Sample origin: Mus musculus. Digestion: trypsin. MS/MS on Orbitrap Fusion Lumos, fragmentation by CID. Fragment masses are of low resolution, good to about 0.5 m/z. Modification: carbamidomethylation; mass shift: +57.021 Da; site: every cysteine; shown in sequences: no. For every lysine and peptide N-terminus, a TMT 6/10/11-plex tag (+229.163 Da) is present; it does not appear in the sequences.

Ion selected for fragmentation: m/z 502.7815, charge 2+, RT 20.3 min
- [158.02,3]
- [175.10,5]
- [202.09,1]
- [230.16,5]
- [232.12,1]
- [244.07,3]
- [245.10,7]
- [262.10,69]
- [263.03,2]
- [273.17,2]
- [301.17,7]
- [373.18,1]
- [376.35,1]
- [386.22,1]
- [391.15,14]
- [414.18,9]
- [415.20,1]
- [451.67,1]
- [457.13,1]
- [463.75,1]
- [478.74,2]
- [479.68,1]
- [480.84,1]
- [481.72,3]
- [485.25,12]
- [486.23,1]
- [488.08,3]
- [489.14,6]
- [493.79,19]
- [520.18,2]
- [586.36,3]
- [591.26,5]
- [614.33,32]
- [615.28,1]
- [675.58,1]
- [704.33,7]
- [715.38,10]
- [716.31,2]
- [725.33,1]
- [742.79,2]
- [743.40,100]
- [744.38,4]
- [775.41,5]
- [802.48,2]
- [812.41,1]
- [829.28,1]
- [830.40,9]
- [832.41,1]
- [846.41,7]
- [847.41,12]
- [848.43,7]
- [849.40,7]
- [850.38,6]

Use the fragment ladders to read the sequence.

Precursor: m/z 502.7815; charge: 2+; neutral mass: 1003.548 Da.

y ladder as read from the C-terminus, with water plus a proton (19.018) as the base:
y1 175.10: +156.08 = R
y2 262.10: +87.00 = S
y3 391.15: +129.05 = E
y5 591.26: +200.11 = a gap that fits A + E, or L/I + S, or T + V (order open)
y6 704.33: +113.07 = L/I
Gap from the last y ion to MH+: 300.23 = A with the terminal +229.16

b-ion ladder, read starting at the N-terminus, from a single proton (1.007):
b1 301.17: +300.16 = A with the terminal +229.16
b2 414.18: +113.01 = L/I
b3 485.25: +71.07 = A
b4 614.33: +129.08 = E
b5 743.40: +129.07 = E
b6 830.40: +87.00 = S
Step from the final b ion to the whole peptide (MH+ - H2O): 156.15 = R

The peptide that matches is ALAEESR, with a calculated mass of 1003.550 Da. These steps cannot tell L from I.

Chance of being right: 0.99
Peak identities:
- 158.02: y1-NH3
- 175.10: y1
- 244.07: y2-H2O
- 245.10: y2-NH3
- 262.10: y2
- 301.17: b1
- 391.15: y3
- 414.18: b2
- 415.20: b2+i
- 485.25: b3
- 486.23: b3+i
- 493.79: parent-H2O^2
- 586.36: a4
- 591.26: y5
- 614.33: b4
- 615.28: b4+i
- 704.33: y6
- 715.38: a5
- 743.40: b5
- 744.38: b5+i
- 830.40: b6